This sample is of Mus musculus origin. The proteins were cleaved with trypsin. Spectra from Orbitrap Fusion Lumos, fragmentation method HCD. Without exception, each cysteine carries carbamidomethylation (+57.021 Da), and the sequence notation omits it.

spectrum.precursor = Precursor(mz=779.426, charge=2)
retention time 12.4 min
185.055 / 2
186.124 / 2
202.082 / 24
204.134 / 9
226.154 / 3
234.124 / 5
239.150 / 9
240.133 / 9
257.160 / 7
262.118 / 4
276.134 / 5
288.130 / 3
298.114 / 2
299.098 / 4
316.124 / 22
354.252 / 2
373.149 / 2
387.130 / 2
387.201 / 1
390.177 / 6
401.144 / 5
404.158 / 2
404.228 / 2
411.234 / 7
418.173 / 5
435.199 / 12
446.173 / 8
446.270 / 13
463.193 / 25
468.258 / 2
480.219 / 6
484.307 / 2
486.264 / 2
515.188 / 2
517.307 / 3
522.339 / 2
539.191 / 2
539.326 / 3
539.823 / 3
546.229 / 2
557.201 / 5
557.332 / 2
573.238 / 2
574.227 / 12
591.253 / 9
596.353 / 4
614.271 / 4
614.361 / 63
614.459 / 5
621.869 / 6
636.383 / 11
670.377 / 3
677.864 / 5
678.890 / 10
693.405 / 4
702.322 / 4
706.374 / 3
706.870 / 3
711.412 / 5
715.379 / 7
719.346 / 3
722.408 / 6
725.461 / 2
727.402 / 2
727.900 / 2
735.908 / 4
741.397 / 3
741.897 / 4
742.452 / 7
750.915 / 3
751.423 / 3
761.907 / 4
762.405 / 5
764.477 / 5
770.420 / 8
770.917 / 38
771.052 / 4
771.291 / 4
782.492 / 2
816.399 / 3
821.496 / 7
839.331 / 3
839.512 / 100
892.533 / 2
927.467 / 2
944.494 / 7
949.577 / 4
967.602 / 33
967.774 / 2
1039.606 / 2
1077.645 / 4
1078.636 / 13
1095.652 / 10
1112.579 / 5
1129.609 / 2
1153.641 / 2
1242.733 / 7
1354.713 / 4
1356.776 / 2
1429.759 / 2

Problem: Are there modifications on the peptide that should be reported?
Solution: Yes, record a diglycine remnant of ubiquitin on K11.

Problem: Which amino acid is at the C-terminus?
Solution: K = lysine.

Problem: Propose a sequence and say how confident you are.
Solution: SNNFQKPKPAK[+114.0429]GK, probability 0.99

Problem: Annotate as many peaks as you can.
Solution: 204.134 is y2 | 446.270 is y3 | 517.307 is y4 | 614.361 is y5 | 742.452 is y6 | 839.512 is y7 | 967.602 is y8 | 484.307 is y8++ | 1095.652 is y9 | 1242.733 is y10 | 621.869 is y10++ | 1356.776 is y11 | 678.890 is y11++ | 735.908 is y12++ | 202.082 is b2 | 316.124 is b3 | 463.193 is b4 | 591.253 is b5 | 719.346 is b6 | 816.399 is b7 | 944.494 is b8 | 1112.579 is b10 | 1354.713 is b11 | 677.864 is b11++ | 706.374 is b12++ | 186.124 is y2-H2O | 1078.636 is y9-NH3 | 539.823 is y9-NH3++ | 670.377 is y11-NH3++ | 727.402 is y12-NH3++ | 185.055 is b2-NH3 | 298.114 is b3-H2O | 299.098 is b3-NH3 | 446.173 is b4-NH3 | 573.238 is b5-H2O | 574.227 is b5-NH3 | 702.322 is b6-NH3 | 927.467 is b8-NH3 | 288.130 is a3 | 435.199 is a4 | 770.420 is p-H2O++ | 770.917 is p-NH3++ | 226.154 is internal KP | 234.124 is internal NF-CO | 257.160 is internal QK | 262.118 is internal NF | 276.134 is internal FQ | 354.252 is internal KPK | 390.177 is internal NFQ | 404.228 is internal FQK | 411.234 is internal PAK[+114.0429] | 468.258 is internal PAK[+114.0429]G | 539.326 is internal KPAK[+114.0429] | 636.383 is internal PKPAK[+114.0429] | 693.405 is internal PKPAK[+114.0429]G | 706.870 is b12++ 13C | 727.900 is y12-NH3++ 13C

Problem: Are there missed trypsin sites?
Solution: Count: 0.

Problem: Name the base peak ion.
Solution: m/z 839.512: y7, the last 7 residues (PKPAKGK), charge 1+.

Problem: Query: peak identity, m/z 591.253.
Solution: The ion observed at m/z 591.253 is b5. It represents the first 5 residues (SNNFQ), charge 1+.

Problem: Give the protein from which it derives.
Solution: Myosin-4 (Myh4, Q5SX39), residues 563 to 575; the same sequence is also encoded elsewhere (other genes: 2).